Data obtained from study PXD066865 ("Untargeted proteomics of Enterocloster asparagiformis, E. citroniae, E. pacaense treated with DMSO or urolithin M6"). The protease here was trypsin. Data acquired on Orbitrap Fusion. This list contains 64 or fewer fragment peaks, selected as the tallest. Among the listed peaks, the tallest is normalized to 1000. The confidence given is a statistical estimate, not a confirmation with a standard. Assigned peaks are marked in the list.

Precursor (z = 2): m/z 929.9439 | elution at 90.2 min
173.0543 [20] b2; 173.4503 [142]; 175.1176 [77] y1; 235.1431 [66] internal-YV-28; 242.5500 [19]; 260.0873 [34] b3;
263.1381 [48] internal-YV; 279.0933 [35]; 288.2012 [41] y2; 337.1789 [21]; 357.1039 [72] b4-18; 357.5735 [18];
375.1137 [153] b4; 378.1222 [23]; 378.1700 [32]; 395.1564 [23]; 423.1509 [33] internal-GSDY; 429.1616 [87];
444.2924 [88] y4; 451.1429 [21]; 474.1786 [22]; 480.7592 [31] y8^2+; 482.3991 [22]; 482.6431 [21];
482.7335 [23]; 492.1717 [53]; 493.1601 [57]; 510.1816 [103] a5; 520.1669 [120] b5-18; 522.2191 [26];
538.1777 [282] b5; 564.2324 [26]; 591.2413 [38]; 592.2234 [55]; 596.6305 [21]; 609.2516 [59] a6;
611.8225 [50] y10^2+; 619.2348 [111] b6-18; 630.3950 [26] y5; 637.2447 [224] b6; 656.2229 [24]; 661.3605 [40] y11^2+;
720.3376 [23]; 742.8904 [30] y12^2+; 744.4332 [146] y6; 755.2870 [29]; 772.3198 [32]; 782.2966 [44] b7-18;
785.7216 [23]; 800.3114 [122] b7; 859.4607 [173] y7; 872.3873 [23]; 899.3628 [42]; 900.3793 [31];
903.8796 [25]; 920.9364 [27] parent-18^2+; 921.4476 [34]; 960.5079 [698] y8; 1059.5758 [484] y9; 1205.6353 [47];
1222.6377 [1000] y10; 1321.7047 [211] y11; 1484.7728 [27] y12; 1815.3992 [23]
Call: DGSDYVYVTDNK(+58.01)GVIR
Probability correct: 0.75
Other candidates: something unlisted (0.25)